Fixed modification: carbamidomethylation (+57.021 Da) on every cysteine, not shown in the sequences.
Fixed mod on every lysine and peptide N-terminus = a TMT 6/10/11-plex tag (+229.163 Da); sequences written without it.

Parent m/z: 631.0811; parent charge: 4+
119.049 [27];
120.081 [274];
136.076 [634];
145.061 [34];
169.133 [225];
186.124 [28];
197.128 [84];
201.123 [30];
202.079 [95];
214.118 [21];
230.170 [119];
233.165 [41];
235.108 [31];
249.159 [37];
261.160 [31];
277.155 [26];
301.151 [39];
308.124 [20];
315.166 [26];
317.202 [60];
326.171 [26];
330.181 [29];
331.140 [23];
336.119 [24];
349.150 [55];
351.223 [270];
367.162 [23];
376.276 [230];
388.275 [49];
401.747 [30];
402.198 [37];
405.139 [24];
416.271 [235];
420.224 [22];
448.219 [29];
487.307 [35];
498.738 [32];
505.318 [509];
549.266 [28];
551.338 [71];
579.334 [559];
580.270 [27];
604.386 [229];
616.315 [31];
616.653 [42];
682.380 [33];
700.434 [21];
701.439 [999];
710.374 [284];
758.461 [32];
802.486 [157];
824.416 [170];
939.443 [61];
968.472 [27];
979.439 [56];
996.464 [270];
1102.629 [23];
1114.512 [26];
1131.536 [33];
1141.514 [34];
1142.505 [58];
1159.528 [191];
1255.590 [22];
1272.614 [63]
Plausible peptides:
- SVYMNN(deam)GYLFSNVTPVEK | 98%
Monoisotopic mass: 2520.2976 Da; Mass error: -0.9 ppm; Backbone bonds with an ion: 15 of 17; Observed mass: 2520.295 Da
Annotation:
120.08: Imm-F
136.08: Imm-Y
169.13: internal PV-CO
186.12: internal NV-CO
197.13: internal PV
201.12: internal VT
214.12: internal NV
230.17: tag ion
233.17: internal LF-CO
235.11: internal FS
249.16: internal YL-CO
261.16: internal LF
277.16: internal YL
301.15: internal SNV
315.17: internal NVT
317.20: b1+
326.17: internal PVE
331.14: internal FSN-H2O
336.12: internal N(deam)GY
349.15: internal FSN
351.22: y4++
376.28: y1+
388.28: a2+
401.75: y5++
402.20: internal SNVT
416.27: b2+
448.22: internal FSNV
487.31: y2-H2O+
505.32: y2+
551.34: a3+
579.33: b3+
604.39: y3+
682.38: a4+
701.44: y4+
710.37: b4+
802.49: y5+
824.42: b5+
939.44: b6+
968.47: a7+
979.44: b7-NH3+
996.46: b7+
1102.63: y8+
1131.54: a8+
1141.51: b8-H2O+
1142.51: b8-NH3+
1159.53: b8+
1255.59: b9-NH3+
1272.61: b9+

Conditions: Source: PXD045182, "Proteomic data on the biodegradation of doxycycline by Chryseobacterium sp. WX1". The sample comes from Chryseobacterium sp. P567. Sample conditions: strain: WX1; material: cells; time: 24 h; medium: doxycycline degradation medium. The proteins had been digested by trypsin. The instrument in this experiment was Orbitrap Exploris 480; ions were fragmented by HCD.